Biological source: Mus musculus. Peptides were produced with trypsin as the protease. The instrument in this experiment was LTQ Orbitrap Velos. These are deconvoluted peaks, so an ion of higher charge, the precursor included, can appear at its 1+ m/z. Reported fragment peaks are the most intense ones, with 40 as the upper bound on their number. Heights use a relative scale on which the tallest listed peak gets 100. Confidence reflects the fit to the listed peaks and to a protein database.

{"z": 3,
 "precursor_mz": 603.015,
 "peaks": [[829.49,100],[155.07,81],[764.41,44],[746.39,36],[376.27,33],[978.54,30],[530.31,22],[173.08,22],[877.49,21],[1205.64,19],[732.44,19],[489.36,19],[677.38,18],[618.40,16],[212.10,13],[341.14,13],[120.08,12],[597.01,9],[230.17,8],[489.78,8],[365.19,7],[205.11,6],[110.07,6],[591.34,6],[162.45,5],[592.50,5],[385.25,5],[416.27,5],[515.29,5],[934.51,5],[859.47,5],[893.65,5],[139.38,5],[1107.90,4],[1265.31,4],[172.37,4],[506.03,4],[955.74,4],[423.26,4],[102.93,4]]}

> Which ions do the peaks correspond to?
376.27 [y1]; 489.36 [y2]; 618.40 [y3]; 732.44 [y4]; 829.49 [y5]; 416.27 [b2]; 530.31 [b3]; 677.38 [b4]; 764.41 [b5]; 877.49 [b6]; 978.54 [b7]; 746.39 [b5-18]; 597.01 [precursor-18^3]; 212.10 [int(PN)]; 341.14 [int(PNE)]; 120.08 [imm(F)]; 230.17 [whole tag]

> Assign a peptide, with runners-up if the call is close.
- (tmt)-SVNFSLTPNEIK(tmt) (prob. 99%)

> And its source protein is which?
Microtubule-associated protein 1B (Map1b, P14873), residues 1271 to 1282.